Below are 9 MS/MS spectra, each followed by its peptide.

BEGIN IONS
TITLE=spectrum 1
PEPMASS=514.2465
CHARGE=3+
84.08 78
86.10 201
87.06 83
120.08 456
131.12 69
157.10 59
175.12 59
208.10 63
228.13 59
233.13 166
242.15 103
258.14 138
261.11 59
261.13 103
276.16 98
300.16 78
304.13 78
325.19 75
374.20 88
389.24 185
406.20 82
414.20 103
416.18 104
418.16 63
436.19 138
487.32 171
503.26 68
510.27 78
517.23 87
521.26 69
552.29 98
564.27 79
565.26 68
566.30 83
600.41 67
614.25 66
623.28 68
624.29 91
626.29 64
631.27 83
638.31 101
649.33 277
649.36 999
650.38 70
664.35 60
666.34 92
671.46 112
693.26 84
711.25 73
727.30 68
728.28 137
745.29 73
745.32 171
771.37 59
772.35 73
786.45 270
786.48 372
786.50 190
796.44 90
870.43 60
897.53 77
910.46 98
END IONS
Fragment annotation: {"276.16": "y2", "389.24": "y3", "649.36": "y5", "325.19": "y5++", "796.44": "y6", "910.46": "y7", "157.10": "b2", "416.18": "b5", "517.23": "b6", "631.27": "b7", "745.32": "b8", "258.14": "y2-H2O", "614.25": "b7-NH3", "727.30": "b8-H2O", "728.28": "b8-NH3", "503.26": "PYLE internal", "86.10": "immonium L/I", "87.06": "immonium N", "120.08": "immonium F"}
Rank 1: VGSGDTNNFPYLEK
Posterior probability: 99%
Mods: none
Elemental formula: C68H101N17O24
From protein: N-acetylneuraminate-9-phosphate synthase (NANS, Q9NR45)
Precursor neutral mass: 1539.718 Da

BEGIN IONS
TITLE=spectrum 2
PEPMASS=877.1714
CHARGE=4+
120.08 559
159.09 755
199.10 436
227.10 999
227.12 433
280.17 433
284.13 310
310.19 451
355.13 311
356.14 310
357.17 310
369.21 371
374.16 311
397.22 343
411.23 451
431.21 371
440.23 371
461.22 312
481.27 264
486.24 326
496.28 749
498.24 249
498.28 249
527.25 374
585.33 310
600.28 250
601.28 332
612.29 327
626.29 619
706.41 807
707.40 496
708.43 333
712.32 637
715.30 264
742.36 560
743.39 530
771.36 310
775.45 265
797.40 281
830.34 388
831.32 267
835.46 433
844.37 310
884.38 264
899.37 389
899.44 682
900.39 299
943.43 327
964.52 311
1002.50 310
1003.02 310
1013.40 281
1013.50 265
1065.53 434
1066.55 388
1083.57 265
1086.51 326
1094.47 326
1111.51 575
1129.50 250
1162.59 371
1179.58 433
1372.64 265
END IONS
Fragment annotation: {"496.28": "y4", "706.41": "y6", "835.46": "y7", "964.52": "y8", "1065.53": "y9", "1179.58": "y10", "1002.50": "y17++", "715.30": "b6", "830.34": "b7", "943.43": "b8", "1129.50": "b10", "1013.40": "b9-NH3", "1111.51": "b10-H2O", "356.14": "EEP internal", "120.08": "immonium F", "159.09": "immonium W"}
Rank 1: VDGWEQDLSVPEFPEGLEWLNTEEPISVYK
Posterior probability: 90%
Mods: none
Elemental formula: C161H233N35O53
From protein: NHL repeat-containing protein 2 (NHLRC2, Q8NBF2)
Precursor neutral mass: 3504.656 Da

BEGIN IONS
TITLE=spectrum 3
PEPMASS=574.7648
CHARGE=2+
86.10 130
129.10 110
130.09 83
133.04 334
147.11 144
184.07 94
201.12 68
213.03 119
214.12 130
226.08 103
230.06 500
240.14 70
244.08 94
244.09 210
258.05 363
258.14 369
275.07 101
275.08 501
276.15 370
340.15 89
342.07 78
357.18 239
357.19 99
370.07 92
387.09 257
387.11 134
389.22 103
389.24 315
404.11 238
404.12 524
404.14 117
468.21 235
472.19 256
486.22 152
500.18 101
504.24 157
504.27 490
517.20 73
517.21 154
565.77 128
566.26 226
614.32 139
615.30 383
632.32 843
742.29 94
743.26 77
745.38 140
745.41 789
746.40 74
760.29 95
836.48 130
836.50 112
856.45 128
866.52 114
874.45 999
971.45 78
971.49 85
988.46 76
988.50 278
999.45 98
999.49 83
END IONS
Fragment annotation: {"147.11": "y1", "276.15": "y2", "389.24": "y3", "504.27": "y4", "632.32": "y5", "745.41": "y6", "874.45": "y7", "988.50": "y8", "275.08": "b2", "404.12": "b3", "517.21": "b4", "760.29": "b6", "130.09": "y1-NH3", "258.14": "y2-H2O", "614.32": "y5-H2O", "615.30": "y5-NH3", "856.45": "y7-H2O", "971.45": "y8-NH3", "258.05": "b2-NH3", "387.09": "b3-NH3", "500.18": "b4-NH3", "742.29": "b6-H2O", "743.26": "b6-NH3", "133.04": "a1", "565.77": "p-H2O++", "566.26": "p-NH3++", "226.08": "NE-H2O internal", "244.09": "NE internal", "357.18": "NEL internal", "486.22": "ELQD internal", "86.10": "immonium L/I"}
Rank 1: C(cam)NELQDIEK
Posterior probability: 99%
Mods: carbamidomethylation on C1
Elemental formula: C46H77N13O19S
Precursor neutral mass: 1147.515 Da

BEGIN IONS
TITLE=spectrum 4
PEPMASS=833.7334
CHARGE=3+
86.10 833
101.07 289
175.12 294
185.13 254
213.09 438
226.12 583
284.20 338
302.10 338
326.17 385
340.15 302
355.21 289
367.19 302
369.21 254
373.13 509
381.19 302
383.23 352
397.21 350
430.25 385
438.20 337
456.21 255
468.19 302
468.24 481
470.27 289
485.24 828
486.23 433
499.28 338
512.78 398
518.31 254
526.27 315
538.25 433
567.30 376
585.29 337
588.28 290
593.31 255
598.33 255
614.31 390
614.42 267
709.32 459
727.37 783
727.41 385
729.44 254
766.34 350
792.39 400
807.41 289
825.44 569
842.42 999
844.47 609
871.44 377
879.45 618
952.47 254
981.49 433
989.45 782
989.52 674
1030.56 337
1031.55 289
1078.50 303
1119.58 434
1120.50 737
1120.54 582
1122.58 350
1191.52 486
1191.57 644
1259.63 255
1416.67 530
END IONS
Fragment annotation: {"175.12": "y1", "485.24": "y3", "727.37": "y5", "842.42": "y6", "989.45": "y7", "1120.50": "y8", "1416.67": "y11", "766.34": "y12++", "185.13": "b2", "284.20": "b3", "871.44": "b8", "486.23": "y7-H2O++", "326.17": "PDL internal", "438.20": "PDPQ internal", "101.07": "immonium Q"}
Rank 1: LAVDFPDLPDPQAMFDIEYFR
Posterior probability: 98%
Mods: none
Elemental formula: C117H167N25O34S
From protein: NAD-dependent protein deacetylase sirtuin-1 (SIRT1, Q96EB6)
Precursor neutral mass: 2498.178 Da

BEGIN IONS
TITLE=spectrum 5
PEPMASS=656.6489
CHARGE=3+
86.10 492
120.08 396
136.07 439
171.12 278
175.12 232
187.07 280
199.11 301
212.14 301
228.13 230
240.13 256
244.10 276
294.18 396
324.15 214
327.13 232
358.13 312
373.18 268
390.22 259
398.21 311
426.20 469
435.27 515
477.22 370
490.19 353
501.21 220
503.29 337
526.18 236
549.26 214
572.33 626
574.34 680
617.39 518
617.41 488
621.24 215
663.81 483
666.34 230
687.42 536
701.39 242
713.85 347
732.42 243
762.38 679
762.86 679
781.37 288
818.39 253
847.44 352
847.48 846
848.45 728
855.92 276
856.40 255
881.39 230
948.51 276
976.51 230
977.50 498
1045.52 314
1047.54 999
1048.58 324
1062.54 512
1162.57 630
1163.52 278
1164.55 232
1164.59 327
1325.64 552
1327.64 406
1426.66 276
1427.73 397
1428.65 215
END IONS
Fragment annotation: {"294.18": "y2", "617.41": "y5", "732.42": "y6", "948.51": "y8", "1062.54": "y9", "358.13": "b3", "1045.52": "y9-NH3", "86.10": "immonium L/I", "120.08": "immonium F"}
Rank 1: NDQANYSLNTDDPLIFK
Posterior probability: 90%
Mods: none
Elemental formula: C86H130N22O31
From protein: Adenosine deaminase (ADA, P00813)
Precursor neutral mass: 1966.925 Da

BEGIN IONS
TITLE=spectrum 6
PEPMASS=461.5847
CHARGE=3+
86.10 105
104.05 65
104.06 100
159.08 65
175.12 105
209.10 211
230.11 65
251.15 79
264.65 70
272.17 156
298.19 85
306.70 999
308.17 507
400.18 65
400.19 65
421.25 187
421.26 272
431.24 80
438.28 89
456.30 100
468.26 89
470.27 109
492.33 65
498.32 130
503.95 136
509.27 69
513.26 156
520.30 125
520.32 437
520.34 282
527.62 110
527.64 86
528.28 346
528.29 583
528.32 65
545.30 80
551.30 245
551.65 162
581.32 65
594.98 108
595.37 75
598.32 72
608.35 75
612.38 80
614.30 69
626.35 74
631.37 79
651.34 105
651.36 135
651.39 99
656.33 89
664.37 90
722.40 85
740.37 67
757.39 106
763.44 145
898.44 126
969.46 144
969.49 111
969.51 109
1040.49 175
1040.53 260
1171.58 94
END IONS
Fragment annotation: {"175.12": "y1", "431.24": "y4", "528.29": "y5", "264.65": "y5++", "656.33": "y6", "757.39": "y7", "400.18": "b4", "513.26": "b5", "626.35": "b6", "740.37": "y7-NH3", "608.35": "b6-H2O", "86.10": "immonium L/I"}
Rank 1: LDGNLLTQPGQAR
Posterior probability: 99%
Mods: none
Elemental formula: C58H99N19O20
From protein: Tubulin-specific chaperone D (TBCD, Q9BTW9)
Precursor neutral mass: 1381.732 Da

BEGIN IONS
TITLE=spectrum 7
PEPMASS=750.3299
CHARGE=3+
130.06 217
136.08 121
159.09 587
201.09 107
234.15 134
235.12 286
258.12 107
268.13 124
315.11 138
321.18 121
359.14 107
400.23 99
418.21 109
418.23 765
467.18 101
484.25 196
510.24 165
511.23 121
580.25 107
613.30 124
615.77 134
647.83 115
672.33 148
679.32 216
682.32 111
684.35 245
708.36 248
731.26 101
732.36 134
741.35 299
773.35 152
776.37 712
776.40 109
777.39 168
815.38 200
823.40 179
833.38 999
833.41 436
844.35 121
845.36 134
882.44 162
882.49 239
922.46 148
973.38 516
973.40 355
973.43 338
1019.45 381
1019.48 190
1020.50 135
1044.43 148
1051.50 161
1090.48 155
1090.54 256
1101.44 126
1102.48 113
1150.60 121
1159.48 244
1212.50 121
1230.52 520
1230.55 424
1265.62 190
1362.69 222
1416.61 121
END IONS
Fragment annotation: {"234.15": "y2", "321.18": "y3", "418.23": "y4", "679.32": "y6", "776.37": "y7", "833.38": "y8", "1019.45": "y9", "510.24": "y9++", "484.25": "b6", "613.30": "b7", "844.35": "b9", "973.40": "b10", "1159.48": "b11", "580.25": "b11++", "1230.52": "b12", "615.77": "b12++", "1416.61": "b13", "400.23": "y4-H2O", "815.38": "y8-H2O", "1212.50": "b12-H2O", "201.09": "AE internal", "315.11": "GPC(cam) internal", "359.14": "PC(cam)T internal", "159.09": "immonium W"}
Rank 1: KGGPGSEC(cam)AEWAWGPC(cam)TPSSK
Posterior probability: 99%
Mods: carbamidomethylation on C8 and carbamidomethylation on C16
Elemental formula: C96H141N27O32S2
From protein: Midkine (MDK, P21741)
Precursor neutral mass: 2247.968 Da

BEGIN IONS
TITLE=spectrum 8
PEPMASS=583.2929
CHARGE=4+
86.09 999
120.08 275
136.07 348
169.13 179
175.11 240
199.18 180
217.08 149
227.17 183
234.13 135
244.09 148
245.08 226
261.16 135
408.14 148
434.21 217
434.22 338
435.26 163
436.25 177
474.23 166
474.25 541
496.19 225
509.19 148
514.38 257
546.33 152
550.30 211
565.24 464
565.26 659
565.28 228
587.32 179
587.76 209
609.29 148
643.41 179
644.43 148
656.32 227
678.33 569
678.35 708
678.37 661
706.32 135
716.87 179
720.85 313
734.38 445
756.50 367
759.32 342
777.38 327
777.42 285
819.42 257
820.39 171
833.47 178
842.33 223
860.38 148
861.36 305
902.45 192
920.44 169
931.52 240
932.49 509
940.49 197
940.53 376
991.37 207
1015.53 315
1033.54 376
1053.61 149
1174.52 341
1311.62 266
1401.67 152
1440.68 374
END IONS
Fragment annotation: {"434.22": "y3", "565.26": "y4", "678.35": "y5", "777.42": "y6", "819.42": "b7", "932.49": "b8", "1033.54": "b9", "1311.62": "b11", "656.32": "b11++", "1440.68": "b12", "720.85": "b12++", "777.38": "b13++", "1015.53": "b9-H2O", "509.19": "TYDE internal", "706.32": "PIHNED internal", "86.09": "immonium L/I", "136.07": "immonium Y"}
Rank 1: IPIHNEDITYDELVLMMQR
Posterior probability: 90%
Mods: none
Elemental formula: C102H164N26O32S2
From protein: Protein TFG (TFG, Q92734)
Precursor neutral mass: 2329.142 Da

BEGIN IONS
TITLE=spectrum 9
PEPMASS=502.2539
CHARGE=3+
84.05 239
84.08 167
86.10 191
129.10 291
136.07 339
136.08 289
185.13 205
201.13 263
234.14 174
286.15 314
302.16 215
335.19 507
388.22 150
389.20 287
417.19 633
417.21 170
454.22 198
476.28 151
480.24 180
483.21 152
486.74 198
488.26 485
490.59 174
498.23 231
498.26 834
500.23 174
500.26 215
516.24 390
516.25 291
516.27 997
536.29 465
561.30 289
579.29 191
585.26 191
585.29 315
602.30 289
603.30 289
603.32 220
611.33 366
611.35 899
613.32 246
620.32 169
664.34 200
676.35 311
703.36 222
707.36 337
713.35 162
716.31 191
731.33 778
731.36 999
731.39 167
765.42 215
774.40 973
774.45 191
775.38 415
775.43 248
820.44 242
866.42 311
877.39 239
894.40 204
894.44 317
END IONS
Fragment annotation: {"234.14": "y2", "335.19": "y3", "498.26": "y4", "611.35": "y5", "774.40": "y6", "286.15": "b2", "417.19": "b3", "516.25": "b4", "603.30": "b5", "731.36": "b6", "894.40": "b7", "129.10": "y1-H2O", "480.24": "y4-H2O", "486.74": "y8-NH3++", "585.29": "b5-H2O", "713.35": "b6-H2O", "877.39": "b7-NH3", "389.20": "a3", "488.26": "a4", "866.42": "a7", "86.10": "immonium L/I"}
Rank 1: REMVSQYLYTSK
Posterior probability: 99%
Mods: none
Elemental formula: C66H105N17O21S
From protein: Protein diaphanous homolog 1 (DIAPH1, O60610)
Precursor neutral mass: 1503.740 Da

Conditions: Derived from Homo sapiens. Tryptic peptides from 4 µg cell lysate, injected onto 2 m monolithic silica C18 capillary column (100 µm i.d.), 8 h gradient at 500 nL/min, TripleTOF 5600. Enzyme: trypsin. The data come from TripleTOF 5600.